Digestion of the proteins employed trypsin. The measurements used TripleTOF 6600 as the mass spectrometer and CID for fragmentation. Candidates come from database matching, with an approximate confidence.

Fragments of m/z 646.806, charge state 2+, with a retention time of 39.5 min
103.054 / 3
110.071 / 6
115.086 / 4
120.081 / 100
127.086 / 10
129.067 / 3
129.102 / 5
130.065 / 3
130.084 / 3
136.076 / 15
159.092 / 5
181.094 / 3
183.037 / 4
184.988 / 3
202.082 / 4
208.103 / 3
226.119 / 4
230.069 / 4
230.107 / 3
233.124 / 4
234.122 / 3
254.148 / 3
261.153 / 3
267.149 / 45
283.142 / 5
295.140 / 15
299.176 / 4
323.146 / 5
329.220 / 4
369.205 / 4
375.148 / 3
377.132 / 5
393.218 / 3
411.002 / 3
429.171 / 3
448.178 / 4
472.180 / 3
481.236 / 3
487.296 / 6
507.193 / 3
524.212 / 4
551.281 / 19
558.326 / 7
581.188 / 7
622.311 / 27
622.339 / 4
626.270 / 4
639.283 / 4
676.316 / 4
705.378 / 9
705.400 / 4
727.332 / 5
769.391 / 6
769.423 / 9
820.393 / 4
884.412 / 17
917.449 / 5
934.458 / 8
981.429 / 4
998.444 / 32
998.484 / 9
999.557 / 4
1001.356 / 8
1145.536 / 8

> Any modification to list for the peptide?
Yes, specifically oxidation on M9.

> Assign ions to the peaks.
immonium F 120.081
y1-H2O 129.102
y1-NH3 130.084
a2 267.149
b2 295.140
y3 393.218
int(NDFA) 448.178
b4-NH3 507.193
b4 524.212
y5 551.281
y6 622.311
y7 769.391
y8 884.412
y9-CH4SO 934.458
y9-NH3 981.429
y9 998.444
y10 1145.536

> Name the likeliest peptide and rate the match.
FFNDFASAM(+15.99)VK
Reliability: 99%

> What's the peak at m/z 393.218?
The ion y3 accounts for m/z 393.218: the last 3 residues (MVK), charge 1+.

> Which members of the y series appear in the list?
y3, y5, y6, y7, y8, y9 and y10.

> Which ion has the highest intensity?
The peak at m/z 120.081 is the ion immonium F, which here means the immonium ion of phenylalanine.

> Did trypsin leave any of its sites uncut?
None present.